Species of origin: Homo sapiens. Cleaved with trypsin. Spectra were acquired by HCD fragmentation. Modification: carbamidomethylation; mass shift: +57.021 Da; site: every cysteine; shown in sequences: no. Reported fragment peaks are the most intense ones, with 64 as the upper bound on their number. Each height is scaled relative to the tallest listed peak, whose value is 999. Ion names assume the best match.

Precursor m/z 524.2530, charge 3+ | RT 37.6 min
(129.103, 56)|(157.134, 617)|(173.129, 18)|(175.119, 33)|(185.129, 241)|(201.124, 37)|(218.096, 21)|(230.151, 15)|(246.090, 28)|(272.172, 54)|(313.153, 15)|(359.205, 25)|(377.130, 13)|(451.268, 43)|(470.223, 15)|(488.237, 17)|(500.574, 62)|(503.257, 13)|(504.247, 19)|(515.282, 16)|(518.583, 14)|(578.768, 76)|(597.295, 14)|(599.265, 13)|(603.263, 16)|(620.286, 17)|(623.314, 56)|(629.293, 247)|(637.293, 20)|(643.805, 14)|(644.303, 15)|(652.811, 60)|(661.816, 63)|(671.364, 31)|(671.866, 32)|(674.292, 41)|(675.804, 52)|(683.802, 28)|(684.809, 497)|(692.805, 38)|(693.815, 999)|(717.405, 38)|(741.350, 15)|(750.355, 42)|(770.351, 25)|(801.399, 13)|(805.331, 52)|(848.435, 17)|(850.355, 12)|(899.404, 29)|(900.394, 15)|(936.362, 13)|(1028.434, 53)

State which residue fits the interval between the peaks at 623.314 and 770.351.
For a gap of 147.037, the match is methionine (M) with oxidation, with residue mass 147.035.

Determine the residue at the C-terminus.
That is arginine (R).

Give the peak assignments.
y1 +R (175.12), y3 +YI (451.27), y5 +GD (623.31), y6 +M(+15.99) (770.35), y8 +EE (1028.43), y9 2+ +K (578.77), y10 2+ +T (629.29), y11 2+ +E (693.82), y12 2+ +I (750.36), y12 3+ (500.57), b2 +AI (185.13), b7 (801.40), y10-CH4SO 2+ (597.30), y10-H2O 2+ (620.29), y11-CH4SO 2+ (661.82), y11-H2O 2+ (684.81), y12-H2O 2+ (741.35), a2 (157.13), internal-TK (230.15), internal-ETKE (488.24)

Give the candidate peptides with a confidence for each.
{"AIETKEEM(+15.99)GDYIR": 0.99}